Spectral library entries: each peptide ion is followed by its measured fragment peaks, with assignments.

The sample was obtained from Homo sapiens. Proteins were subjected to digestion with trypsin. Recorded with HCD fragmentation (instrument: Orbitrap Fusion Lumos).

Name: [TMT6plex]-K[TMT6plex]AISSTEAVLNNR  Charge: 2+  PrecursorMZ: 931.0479
110.330 5
175.118 34 y_1
178.332 70
187.143 7
193.310 7
230.114 11
230.170 48 whole tag
258.109 43
353.182 13
354.165 8
366.750 17
371.192 41
484.274 15
517.287 9
530.444 9
559.432 11 a_1
587.428 28 b_1
588.347 16 b_7(2+)
588.858 16
615.362 9 y_5
623.873 45 b_8(2+)
658.464 25 b_2
673.408 26 b_9(2+)
673.907 30 b_9(2+)+i
686.398 26 y_6
689.868 17
732.493 33
772.553 10
802.973 13
816.965 10
853.489 10
899.103 32
905.117 12
909.527 13
913.511 15
914.014 19
922.027 22 prec-18(2+)
922.526 75 prec-17(2+)
923.025 100 prec-17(2+)+i
1003.519 11 y_9
1090.552 21 y_10
1091.544 23
1175.693 13 b_7
1177.646 12
1203.618 14 y_11
1204.651 16
1247.736 14
1264.657 14
1265.675 26
1274.654 19 y_12
1275.669 27
1345.819 10 b_9
1346.811 14
1361.710 11
1377.739 23
1378.748 32
1491.832 13
1604.937 12
1632.955 10
1704.958 38
1705.985 40
1707.996 21
Conf.: firm, 99%

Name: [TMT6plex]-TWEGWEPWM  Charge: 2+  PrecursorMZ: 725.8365
110.071 7
120.081 24
125.071 22
136.075 28
142.086 35
159.091 44 imm W
170.081 5
175.118 7
178.328 40
183.112 5
183.149 7
187.087 7
187.144 7
197.127 6
199.108 5
230.170 41 whole tag
256.144 52
272.171 7
284.139 61
287.196 5
295.131 9
305.114 7
305.150 38
319.111 37
323.124 12
331.218 22 b_1
333.144 26
333.692 8
336.137 32 y_2
343.253 5
367.229 6
376.277 20
390.236 8
404.144 5
406.161 53
410.240 7
424.170 12
425.754 7
433.191 29 y_3
447.187 13
447.312 5
456.338 5
480.313 9
517.295 14 b_2
560.275 6
618.345 9 a_3
646.340 38 b_3
666.377 16
681.405 19
703.362 63 b_4
715.403 5
779.460 10
843.442 6
845.448 8
850.492 6
861.443 69 a_5
871.427 7 b_5-18
889.437 65 b_5
891.540 98
990.486 36 a_6
1004.596 5
1017.487 5
1018.483 100 b_6
1118.647 5
Conf.: firm, 99%

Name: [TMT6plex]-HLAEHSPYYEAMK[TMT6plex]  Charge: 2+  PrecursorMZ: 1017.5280
148.830 62
167.329 11
173.149 16
178.332 71
208.777 12
230.168 98 whole tag
243.165 11
297.432 11
339.231 20 a_1
367.225 72 b_1
376.272 50 y_1
434.993 13
455.868 12
480.309 61 b_2
507.311 21 y_2
551.342 49 b_3
578.346 42 y_3
583.436 15
680.383 79 b_4
707.391 26 y_4
789.455 20
817.438 47 b_5
870.440 33 y_5
876.479 16 a_6
886.453 23 b_6-18
904.470 49 b_6
985.478 41
1008.501 23 prec-18(2+)
1130.556 100 y_7
1217.586 61 y_8
1354.662 22 y_9
1456.714 16 b_10
1554.734 18 y_11
1765.634 16
Conf.: firm, 99%

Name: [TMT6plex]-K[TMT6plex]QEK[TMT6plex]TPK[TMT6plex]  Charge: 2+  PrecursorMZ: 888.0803
141.254 3
155.126 7
156.123 6
157.132 13
158.129 8
173.149 6
174.393 4
175.156 9
178.324 31
188.159 4
229.167 4
230.169 80 whole tag
308.068 4
333.653 4
376.275 10 y_1
466.321 9 y_4(2+)
473.328 89 y_2
513.082 5
559.435 11 a_1
574.377 13 y_3
587.425 39 b_1
601.398 14 b_4(2+)
629.915 9
637.923 11
642.918 6 b_5-18(2+)
651.922 37 b_5(2+)
709.451 18
715.482 15 b_2
773.499 5
774.517 5
801.011 15
809.013 6
809.520 39
816.539 12 a_3
844.530 31 b_3
861.554 9
865.093 5
866.071 75
879.078 37 prec-18(2+)
931.634 29 y_4
1044.650 6
1060.674 12 y_5
1127.702 6
1128.680 4
1144.699 5
1145.708 10
1146.707 10
1171.718 5 y_6-17
1173.794 9 a_4
1188.737 27 y_6
1201.778 31 b_4
1258.820 13
1274.838 14 a_5
1284.814 9 b_5-18
1302.829 43 b_5
1417.915 8
1462.860 7
1545.994 31
1574.963 6
1599.999 9
1600.965 10
1617.026 24
1618.028 100
Conf.: firm, 99%

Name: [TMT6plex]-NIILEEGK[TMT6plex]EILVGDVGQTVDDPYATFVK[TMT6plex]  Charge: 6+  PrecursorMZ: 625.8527
120.080 28 imm F
136.075 73 imm Y
173.129 5
178.331 31
221.128 6
230.170 15 whole tag
233.128 7 internal PY-28
243.134 9 internal LE
245.076 6
261.123 6 internal PY
272.124 6 internal VGD
285.696 6
332.109 5
344.214 10 b_1
348.206 25
376.276 62 y_1
404.748 12
415.286 5 internal GK[TMT6plex]
429.303 4 a_2
447.313 11
457.298 38 b_2
469.269 24
475.345 55 y_2
497.780 5
510.788 75
518.805 6 y_7-18(2+)
519.794 26
529.320 13
544.330 12 internal EGK[TMT6plex]
546.325 5
555.331 7
558.345 8
560.322 12
570.383 35 b_3
575.372 10
616.838 14
622.414 23 y_3
642.403 10
673.371 6 internal EEGK[TMT6plex]
678.416 12 b_8(2+)
683.465 19 b_4
695.409 8
723.462 19 y_4
729.441 8
742.941 43 b_9(2+)
776.491 6 y_5-18
794.494 9 y_5
799.483 23 b_10(2+)
812.510 11 b_5
825.451 8
844.464 14
845.466 23
856.027 22 b_11(2+)
895.430 9
905.557 12 b_12(2+)
946.510 8
973.505 38
974.508 100
991.580 23 b_14(2+)
1008.510 5
1041.127 5 b_15(2+)
1059.592 7
1086.591 9
1087.592 47
Conf.: firm, 99%

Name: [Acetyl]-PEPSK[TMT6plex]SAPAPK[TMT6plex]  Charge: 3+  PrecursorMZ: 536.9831
110.071 3
120.081 7
141.102 14
142.086 41
169.097 10
170.081 5
178.332 7
230.171 31 whole tag
237.168 11 y_2(2+)
238.119 2
248.181 8
257.114 2
263.682 40
285.109 11
293.200 5
298.193 44
307.198 13
313.245 3
319.714 9
321.214 3 y_4(2+)
328.719 11
330.272 5
333.711 10
342.717 3
376.277 21 y_1
382.163 3
386.260 3
400.277 4
427.288 3
429.305 2
445.298 2
457.299 3
472.324 3
473.330 100 y_2
487.310 4
488.337 3
498.327 8 internal K[TMT6plex]SA-18
504.336 5
516.337 4 internal K[TMT6plex]SA
526.356 17 y_3-18
544.365 9 y_3
569.364 3
585.393 2
595.378 18
613.390 9 y_8-18(2+)
638.419 3
639.400 2
640.422 2
641.420 68 y_4
656.431 6
662.923 5
666.416 12
684.427 9
703.927 3
730.468 2
738.431 3
747.442 2
799.482 3 y_6
810.455 3 b_5
879.480 2 b_6-18
897.492 6 b_6
917.595 2
940.531 2 a_7
968.526 5 b_7
Conf.: firm, 99%